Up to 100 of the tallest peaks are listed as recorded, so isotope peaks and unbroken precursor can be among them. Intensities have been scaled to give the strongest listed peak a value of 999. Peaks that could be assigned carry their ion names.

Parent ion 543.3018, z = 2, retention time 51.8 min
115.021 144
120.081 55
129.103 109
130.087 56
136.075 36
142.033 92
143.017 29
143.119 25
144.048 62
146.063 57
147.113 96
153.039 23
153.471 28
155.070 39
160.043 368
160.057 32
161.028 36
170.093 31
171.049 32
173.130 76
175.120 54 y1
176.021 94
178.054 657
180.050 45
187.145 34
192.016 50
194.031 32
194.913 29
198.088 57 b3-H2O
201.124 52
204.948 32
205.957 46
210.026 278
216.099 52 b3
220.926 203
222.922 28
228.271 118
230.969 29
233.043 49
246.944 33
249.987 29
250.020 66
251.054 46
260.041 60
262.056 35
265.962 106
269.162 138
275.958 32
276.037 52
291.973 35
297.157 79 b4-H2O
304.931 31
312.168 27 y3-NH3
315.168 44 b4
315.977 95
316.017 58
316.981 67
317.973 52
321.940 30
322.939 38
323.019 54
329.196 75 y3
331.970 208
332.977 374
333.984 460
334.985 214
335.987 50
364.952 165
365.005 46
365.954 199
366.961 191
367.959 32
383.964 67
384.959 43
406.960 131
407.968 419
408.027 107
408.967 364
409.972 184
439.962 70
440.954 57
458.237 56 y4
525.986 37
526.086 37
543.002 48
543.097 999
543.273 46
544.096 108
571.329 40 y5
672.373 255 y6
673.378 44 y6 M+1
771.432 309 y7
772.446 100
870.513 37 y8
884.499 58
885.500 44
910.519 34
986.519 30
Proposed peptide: GGTVVTIEGPR - 90%
Formula: C46H80N14O16
Mass error: +1.3 ppm
Intensity explained: 11%
Bonds covered: 7 of 10
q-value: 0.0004

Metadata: Species of origin: Temnothorax nylanderi. Digest: trypsin. Run on Q Exactive HF, fragmented with HCD.